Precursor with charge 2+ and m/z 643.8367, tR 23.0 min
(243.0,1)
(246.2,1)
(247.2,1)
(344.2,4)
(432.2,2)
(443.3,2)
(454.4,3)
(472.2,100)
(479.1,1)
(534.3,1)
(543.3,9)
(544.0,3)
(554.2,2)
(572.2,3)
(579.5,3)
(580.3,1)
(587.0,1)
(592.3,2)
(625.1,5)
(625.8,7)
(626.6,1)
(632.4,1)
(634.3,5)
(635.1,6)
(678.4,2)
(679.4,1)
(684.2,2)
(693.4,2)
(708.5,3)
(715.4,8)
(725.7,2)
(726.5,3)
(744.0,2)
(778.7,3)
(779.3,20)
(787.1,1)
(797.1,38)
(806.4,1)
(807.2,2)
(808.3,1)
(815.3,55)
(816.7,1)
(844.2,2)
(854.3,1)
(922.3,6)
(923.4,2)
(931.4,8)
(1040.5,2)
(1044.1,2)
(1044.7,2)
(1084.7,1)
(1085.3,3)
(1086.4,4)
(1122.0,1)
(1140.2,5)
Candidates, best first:
- ELLSEATAPPMK | 99%
Calculated mass: 1285.6588 Da | Precursor mass error: +0.0 ppm | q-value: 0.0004 | Precursor neutral mass: 1285.659 Da
Peak identities: 472.2 = y4, 543.3 = y5, 715.4 = y7, 844.2 = y8, 931.4 = y9, 579.5 = y11++, 572.2 = b5, 815.3 = b8, 625.1 = b6-H2O, 726.5 = b7-H2O

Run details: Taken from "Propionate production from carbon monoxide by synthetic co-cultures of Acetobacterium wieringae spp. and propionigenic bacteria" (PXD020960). The study covers Acetobacterium wieringae and Anaerotignum neopropionicum DSM 3847. Protease used: trypsin. Recorded with CID fragmentation (instrument: LTQ Orbitrap). Low-resolution MS/MS; allow 0.5 m/z on fragment masses.